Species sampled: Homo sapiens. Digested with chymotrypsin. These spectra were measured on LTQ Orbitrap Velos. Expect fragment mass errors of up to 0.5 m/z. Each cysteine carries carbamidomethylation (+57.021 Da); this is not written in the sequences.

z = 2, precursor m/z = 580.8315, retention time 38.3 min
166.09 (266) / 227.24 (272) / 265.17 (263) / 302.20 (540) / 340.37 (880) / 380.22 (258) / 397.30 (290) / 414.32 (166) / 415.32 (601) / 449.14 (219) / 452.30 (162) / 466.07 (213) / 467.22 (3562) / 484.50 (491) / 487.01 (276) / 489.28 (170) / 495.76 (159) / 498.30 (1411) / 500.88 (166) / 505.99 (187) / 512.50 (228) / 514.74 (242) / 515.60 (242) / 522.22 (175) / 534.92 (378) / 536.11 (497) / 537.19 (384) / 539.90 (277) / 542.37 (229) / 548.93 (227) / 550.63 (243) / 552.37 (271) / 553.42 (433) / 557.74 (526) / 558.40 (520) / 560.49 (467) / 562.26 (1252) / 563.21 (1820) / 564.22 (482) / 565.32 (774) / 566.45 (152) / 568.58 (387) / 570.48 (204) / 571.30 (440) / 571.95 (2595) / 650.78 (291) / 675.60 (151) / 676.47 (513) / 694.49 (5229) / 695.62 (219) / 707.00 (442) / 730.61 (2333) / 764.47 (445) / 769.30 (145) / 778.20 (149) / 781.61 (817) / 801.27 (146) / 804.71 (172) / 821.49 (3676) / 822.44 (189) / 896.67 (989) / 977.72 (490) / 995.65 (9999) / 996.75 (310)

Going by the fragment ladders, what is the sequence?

Precursor neutral mass is 1159.648 Da (m/z 580.8315, charge state 2+).

y ladder as read from the C-terminus, with water plus a proton (19.018) as the base:
y1 166.09: +147.07 = F
y2 265.17: +99.08 = V
y3 380.22: +115.05 = D
y4 467.22: +87.00 = S
y? 764.47: +297.25 = maybe C(+57.02) + H; order not shown
y? 821.49: +57.02 = G
From the end of the y ladder to the whole peptide (MH+): 339.17 = a stretch that the mass alone does not identify

Here is the b series, read from the N-terminus and starting from a proton (1.007):
b2 227.24: +226.23 = maybe E + P, or L/I + L/I; order not shown
b3 340.37: +113.13 = L/I
b4 397.30: +56.93 = G
b? 694.49: +297.19 = maybe C(+57.02) + H; order not shown
b? 781.61: +87.12 = S
b? 896.67: +115.06 = D
b? 995.65: +98.98 = V
Remaining mass between the last b ion and MH+ - H2O: 147.00 = F

That gives <226.23>LG<297.19>SDVF; these steps do not settle the rest. Each L may be isoleucine.

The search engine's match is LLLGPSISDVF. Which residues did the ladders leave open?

226.23 = LL (calculated 226.168)
297.19 = PSI (calculated 297.169)
Calculated mass 1159.649 Da; observed 1159.648 Da.

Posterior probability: 99%
Peak identities:
- b10, 995.65
- b7, 694.49
- y8, 821.49
- y4, 467.22
- parent-H2O++, 571.95
- b9, 896.67
- b3, 340.37
- b8, 781.61
- b7-H2O, 676.47
- b10-H2O, 977.72
- y7, 764.47
- a6, 553.42
- b10 isotope, 996.75
- b4, 397.30
- b2, 227.24
- y1, 166.09
- y2, 265.17
- y3, 380.22
- b7 isotope, 695.62
- y8 isotope, 822.44